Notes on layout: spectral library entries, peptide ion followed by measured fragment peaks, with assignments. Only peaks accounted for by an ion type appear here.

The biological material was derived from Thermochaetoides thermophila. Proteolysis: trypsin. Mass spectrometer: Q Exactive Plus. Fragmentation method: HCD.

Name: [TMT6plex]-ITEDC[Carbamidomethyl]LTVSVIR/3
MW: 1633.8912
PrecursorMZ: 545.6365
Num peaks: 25
133.043 17 C(cam) immonium
173.128 13 TV-CO internal
175.118 16 y1
201.123 5 TV internal
230.169 10 tag ion
271.176 9 y2-NH3
288.202 5 y2
343.253 12 b1
387.270 8 y3
426.289 4 b2-H2O
444.301 12 b2
474.302 64 y4
539.632 3 precursor-H2O+++
656.407 4 y6-H2O
670.361 3 b4-H2O
674.418 100 y6
688.370 66 b4
769.493 5 y7-H2O
787.502 19 y7
820.406 18 a5
848.400 68 b5
933.493 5 a6
961.484 11 b6
1044.519 13 b7-H2O
1062.533 4 b7
Estimated probability: 99%

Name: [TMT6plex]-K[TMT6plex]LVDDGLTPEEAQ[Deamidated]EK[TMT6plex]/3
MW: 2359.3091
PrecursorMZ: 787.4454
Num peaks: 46
199.108 11 TP internal
227.102 17 PE internal
230.170 26 tag ion
328.150 4 TPE internal
350.759 6 b2++
356.144 14 PEE internal
376.275 34 y1
400.293 10 b3++
427.181 7 PEEA internal
457.807 27 b4++
505.317 28 y2
515.320 62 b5++
521.764 6 y7-H2O++
530.771 26 y7++
543.831 39 b6++
581.293 5 y8++
587.428 7 b1
600.373 56 b7++
634.360 33 y3
641.891 31 b8-H2O++
650.896 60 b8++
705.397 48 y4
763.942 8 b10++
764.444 10 b10++ 13C
781.438 11 precursor-H2O+++
781.776 18 precursor-H2O+++ 13C
799.579 6 b3
816.430 11 y5-H2O
828.468 9 b11++
828.969 11 b11++ 13C
834.440 35 y5
863.985 4 b12++
914.608 10 b4
945.469 7 y6-H2O
963.481 21 y6
984.519 4 b14-NH3++
1029.634 14 b5
1060.535 100 y7
1086.652 14 b6
1161.581 14 y8
1171.739 11 a7
1199.739 20 b7
1272.791 6 a8
1282.777 11 b8-H2O
1300.786 21 b8
1331.686 10 y10
Estimated probability: 99%

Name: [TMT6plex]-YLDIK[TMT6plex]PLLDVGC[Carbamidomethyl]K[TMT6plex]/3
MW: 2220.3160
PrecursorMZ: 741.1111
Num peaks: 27
136.075 9 Y immonium
230.170 80 tag ion
365.237 7 a1
376.275 43 y1
393.232 25 b1
471.349 7 IK[TMT6plex] internal
506.317 14 b2
536.305 10 y2
546.345 79 b5++
593.326 40 y3
621.343 89 b3
651.415 31 b7++
692.395 71 y4
699.455 7 LDIK[TMT6plex] internal
707.956 22 b8++
734.429 14 b4
735.106 9 precursor-H2O+++
735.439 22 precursor-NH3+++
744.455 15 y9++
765.469 100 b9++
800.996 73 y10++
807.422 39 y5
815.002 19 b10++
858.505 16 y11++
915.049 28 y12++
1091.683 9 b5
1130.640 95 y8
Estimated probability: 99%

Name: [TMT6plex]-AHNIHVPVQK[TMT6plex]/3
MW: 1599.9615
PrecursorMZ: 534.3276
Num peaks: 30
110.071 39 H immonium
169.133 8 VP-CO internal
197.128 4 VP internal
209.139 4 HV-CO internal
230.170 7 tag ion
237.134 3 HV internal
276.657 11 b3++
301.206 2 b1
325.186 2 PVQ internal
333.199 6 b4++
350.730 10 y4++
376.275 11 y1
400.264 1 y5++
401.728 39 b5++
451.263 6 b6++
486.323 2 y2-H2O
487.306 3 y2-NH3
504.333 27 y2
524.313 2 a3
552.308 23 b3
603.402 12 y3
637.397 12 a4
665.392 67 b4
683.429 1 y4-NH3
700.454 100 y4
774.458 4 a5
799.523 7 y5
802.451 14 b5
873.525 2 a6
901.519 4 b6
Estimated probability: 99%

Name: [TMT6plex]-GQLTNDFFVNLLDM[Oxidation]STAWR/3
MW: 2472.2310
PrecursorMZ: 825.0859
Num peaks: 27
120.080 85 F immonium
159.091 9 W immonium
175.118 14 y1
214.118 8 VN internal
230.169 31 tag ion
415.248 9 b2
432.232 7 y3
528.332 18 b3
611.369 17 b4-H2O
620.312 11 y5
629.381 18 b4
703.354 14 y6-CH4SO
743.429 14 b5
767.350 10 y6
818.375 31 y7-CH4SO
858.450 100 b6
882.372 29 y7
931.461 24 y8-CH4SO
995.459 20 y8
1005.517 75 b7
1044.539 9 y9-CH4SO
1152.583 33 b8
1158.587 19 y10-CH4SO
1222.584 18 y10
1223.589 18 y10 13C
1251.647 11 b9
1365.703 9 b10
Estimated probability: 99%

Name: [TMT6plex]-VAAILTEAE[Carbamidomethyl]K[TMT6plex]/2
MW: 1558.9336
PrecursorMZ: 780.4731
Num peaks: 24
230.170 100 tag ion
301.243 21 a1
329.238 36 b1
376.275 12 y1
400.275 30 b2
443.319 5 a3
471.312 55 b3
556.403 8 a4
562.339 11 y2
584.396 54 b4
633.374 27 y3
697.480 36 b5
762.419 15 y4
771.472 8 precursor-H2O++
771.972 13 precursor-H2O++ 13C
798.529 17 b6
863.468 37 y5
909.565 6 b7-H2O
927.573 17 b7
976.550 41 y6
998.610 15 b8
1089.633 20 y7
1160.670 18 y8
1231.709 29 y9
Estimated probability: 90%